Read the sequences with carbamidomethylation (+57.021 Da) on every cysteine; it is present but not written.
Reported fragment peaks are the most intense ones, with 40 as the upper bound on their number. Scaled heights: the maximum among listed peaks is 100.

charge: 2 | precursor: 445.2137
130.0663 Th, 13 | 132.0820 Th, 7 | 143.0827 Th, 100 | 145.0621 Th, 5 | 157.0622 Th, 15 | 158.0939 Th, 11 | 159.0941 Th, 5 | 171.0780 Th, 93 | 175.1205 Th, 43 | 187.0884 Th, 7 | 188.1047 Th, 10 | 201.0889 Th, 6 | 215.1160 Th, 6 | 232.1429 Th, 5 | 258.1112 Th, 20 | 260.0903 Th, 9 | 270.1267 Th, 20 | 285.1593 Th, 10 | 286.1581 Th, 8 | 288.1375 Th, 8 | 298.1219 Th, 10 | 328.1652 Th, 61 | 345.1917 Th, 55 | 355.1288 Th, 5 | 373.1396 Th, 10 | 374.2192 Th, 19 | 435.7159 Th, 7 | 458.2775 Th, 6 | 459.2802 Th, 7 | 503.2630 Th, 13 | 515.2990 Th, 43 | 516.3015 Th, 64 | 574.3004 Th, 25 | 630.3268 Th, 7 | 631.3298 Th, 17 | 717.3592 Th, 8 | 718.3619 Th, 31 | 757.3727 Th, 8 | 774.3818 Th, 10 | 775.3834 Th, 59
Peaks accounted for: {"y1": 175.1205, "y3": 374.2192, "y4": 503.2630, "y5": 574.3004, "y1-NH3": 158.0939, "b2-H2O": 298.1219, "a2": 288.1375, "immonium W": 159.0941}
Peptide: EWAEAQR - high
Modified residues: none | Chemical formula: C38H56N12O13 | Theoretical neutral mass: 888.4090 Da | Precursor error: +4.3 ppm | Cleavages seen: 4 of 6 | From protein: Laminin subunit alpha-3 (LAMA3, Q16787) | Organism: Homo sapiens | Measured neutral mass: 888.413 Da | Order not shown by the fragments: E1-W2, A5-Q6

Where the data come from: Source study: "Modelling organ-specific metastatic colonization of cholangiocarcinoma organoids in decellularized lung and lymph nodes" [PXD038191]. The sample analysed here came from Homo sapiens. Decellularized human lung and lymph node extracellular matrix scaffolds were profiled by proteomics to define tissue-specific ECM composition. The scaffolds serve as a model of metastatic colonization by cholangiocarcinoma organoids. This deposit covers the decellularized tissue samples, label-free. The sample: material: decellularized lung tissue. The digesting enzyme was trypsin. MS instrument: Orbitrap Fusion Lumos | fragmentation: HCD.